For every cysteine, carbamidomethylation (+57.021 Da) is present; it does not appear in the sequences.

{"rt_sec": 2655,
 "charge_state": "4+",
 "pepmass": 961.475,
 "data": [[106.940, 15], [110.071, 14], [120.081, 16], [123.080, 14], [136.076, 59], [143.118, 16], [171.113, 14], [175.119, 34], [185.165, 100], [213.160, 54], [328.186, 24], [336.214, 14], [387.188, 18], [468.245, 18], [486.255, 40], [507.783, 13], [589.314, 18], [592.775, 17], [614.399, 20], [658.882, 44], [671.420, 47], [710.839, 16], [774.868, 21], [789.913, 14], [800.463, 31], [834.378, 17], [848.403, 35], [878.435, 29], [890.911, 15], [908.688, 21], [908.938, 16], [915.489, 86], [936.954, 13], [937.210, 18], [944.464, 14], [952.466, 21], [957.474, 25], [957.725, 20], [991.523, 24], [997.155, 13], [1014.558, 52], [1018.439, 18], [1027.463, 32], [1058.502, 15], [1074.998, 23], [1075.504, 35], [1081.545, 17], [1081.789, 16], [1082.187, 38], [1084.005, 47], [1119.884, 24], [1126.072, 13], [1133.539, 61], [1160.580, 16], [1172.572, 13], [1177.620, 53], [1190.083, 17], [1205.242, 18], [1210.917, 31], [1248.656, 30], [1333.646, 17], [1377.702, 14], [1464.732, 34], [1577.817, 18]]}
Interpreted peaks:
ion	m/z
y1 +R	175.119
y5	614.399
y6 +G	671.420
y6^2+	336.214
y7 +E	800.463
y8 +D	915.489
y9 +V	1014.558
y9^2+	507.783
y10 +Y	1177.620
y10^2+	589.314
y11 +A	1248.656
y12 +E	1377.702
y13 +S	1464.732
y14 +I	1577.817
y21^2+	1126.072
y29^3+	1058.502
y30^3+ +A	1082.187
y31^3+ +I	1119.884
y33^3+ +SA	1172.572
y34^3+ +D	1210.917
b2 +VL	213.160
b3 +D	328.186
b5 +SA	486.255
b20^2+	1027.463
b21^2+ +L	1084.005
b22^2+ +V	1133.539
b23^2+ +I	1190.083
b26^2+ +SEA	1333.646
b5-H2O	468.245
b12-NH3	1160.580
b21-H2O^2+	1074.998
a2	185.165
int LDSA	387.188
imm. H	110.071
imm. Y	136.076
b21-H2O^2+ iso1	1075.504
ID: VLDSAIANAAHNYDHTDASSLVISEAYVDEGPTLKR, confident
PTMs: none
Chemical formula: C166H260N46O59
Calculated monoisotopic mass: 3841.8759 Da
Explained intensity: 69%
Backbone bonds with an ion: 19 of 35
Order not shown by the fragments: V1-L2, S4-A5, N8-H15, T16-S20, P32-K35

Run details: Digestion of the proteins employed trypsin. Acquisition details: instrument Orbitrap Exploris 480, fragmentation HCD.